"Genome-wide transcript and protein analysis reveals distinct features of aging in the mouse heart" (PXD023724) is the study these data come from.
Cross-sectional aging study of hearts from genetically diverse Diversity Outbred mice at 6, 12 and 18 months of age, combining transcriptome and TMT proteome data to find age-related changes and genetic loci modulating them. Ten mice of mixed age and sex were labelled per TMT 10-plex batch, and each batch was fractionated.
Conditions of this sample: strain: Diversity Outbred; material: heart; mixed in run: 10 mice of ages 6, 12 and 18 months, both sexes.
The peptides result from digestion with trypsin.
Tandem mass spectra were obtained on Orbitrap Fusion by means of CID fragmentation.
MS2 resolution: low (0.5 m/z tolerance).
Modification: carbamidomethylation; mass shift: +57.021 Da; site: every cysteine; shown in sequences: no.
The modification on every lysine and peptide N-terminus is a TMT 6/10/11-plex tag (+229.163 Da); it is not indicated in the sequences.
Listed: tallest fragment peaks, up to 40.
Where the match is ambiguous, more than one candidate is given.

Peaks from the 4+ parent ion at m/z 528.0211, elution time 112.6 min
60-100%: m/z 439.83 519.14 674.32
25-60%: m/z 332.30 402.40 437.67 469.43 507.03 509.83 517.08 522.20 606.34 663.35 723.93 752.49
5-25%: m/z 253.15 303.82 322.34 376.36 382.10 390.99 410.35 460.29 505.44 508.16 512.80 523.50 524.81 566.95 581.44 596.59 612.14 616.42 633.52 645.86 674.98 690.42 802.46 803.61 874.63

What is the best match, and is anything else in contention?
FDRDDVALEGVGHFFR
Assignment confidence: almost certain, 99%

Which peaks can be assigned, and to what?
674.32 b10(2+) or y12(2+)
439.83 b5(2+)
663.35 y5
469.43 y3
752.49 b12(2+)
723.93 b11(2+)
332.30 y5(2+)
606.34 y4
645.86 b9(2+) or b15(3+)
566.95 y10(2+)
524.81 b7(2+)
410.35 y7(2+)
581.44 b8(2+)
303.82 y4(2+)
616.42 y11(2+)
802.46 y7-NH3
322.34 y2

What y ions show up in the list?
y2, y3, y4, y5, y7, y10 and y11.

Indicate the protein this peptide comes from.
Ferritin light chain 1 (Ftl1, P29391), residues 38 to 53; number of other genes with the same peptide: 5.

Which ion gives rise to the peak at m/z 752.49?
mz=752.49; ion=b12(2+); description=the first 12 residues (FDRDDVALEGVG), charge 2+